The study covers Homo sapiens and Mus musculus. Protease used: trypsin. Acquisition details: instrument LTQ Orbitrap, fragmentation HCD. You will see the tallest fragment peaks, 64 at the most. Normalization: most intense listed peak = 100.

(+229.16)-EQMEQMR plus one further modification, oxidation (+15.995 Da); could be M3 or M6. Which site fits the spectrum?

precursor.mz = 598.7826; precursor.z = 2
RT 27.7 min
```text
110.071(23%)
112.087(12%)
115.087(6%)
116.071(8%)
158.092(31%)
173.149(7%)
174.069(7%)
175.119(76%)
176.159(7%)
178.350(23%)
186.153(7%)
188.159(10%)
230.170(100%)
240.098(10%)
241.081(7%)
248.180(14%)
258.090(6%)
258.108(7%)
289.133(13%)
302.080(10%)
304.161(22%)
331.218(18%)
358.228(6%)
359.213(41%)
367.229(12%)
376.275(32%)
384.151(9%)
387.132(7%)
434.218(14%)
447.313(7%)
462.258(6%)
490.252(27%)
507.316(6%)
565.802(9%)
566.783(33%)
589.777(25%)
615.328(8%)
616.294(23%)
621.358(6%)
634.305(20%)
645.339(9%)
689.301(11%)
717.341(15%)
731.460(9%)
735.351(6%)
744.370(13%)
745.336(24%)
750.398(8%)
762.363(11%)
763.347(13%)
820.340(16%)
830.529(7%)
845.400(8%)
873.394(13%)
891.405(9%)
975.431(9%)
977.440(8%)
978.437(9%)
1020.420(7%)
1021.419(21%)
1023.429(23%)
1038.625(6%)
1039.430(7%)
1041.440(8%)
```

Fits M3, not M6: y3 at 434.218, b3 at 634.305 and b4 at 763.347. Position of the modification: M3. Written out: (+229.16)-EQM(+15.99)EQMR.

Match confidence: fairly high, 95%
Peaks accounted for: 112.087 = Imm-R-NH3, 158.092 = y1-NH3, 175.119 = y1, 230.170 = intact tag, 289.133 = y2-NH3, 331.218 = a1, 359.213 = b1, 434.218 = y3, 566.783 = parent-CH4SO++, 589.777 = parent-H2O++, 616.294 = b3-H2O, 634.305 = b3, 735.351 = a4, 745.336 = b4-H2O, 763.347 = b4, 820.340 = y6-H2O, 873.394 = b5-H2O, 891.405 = b5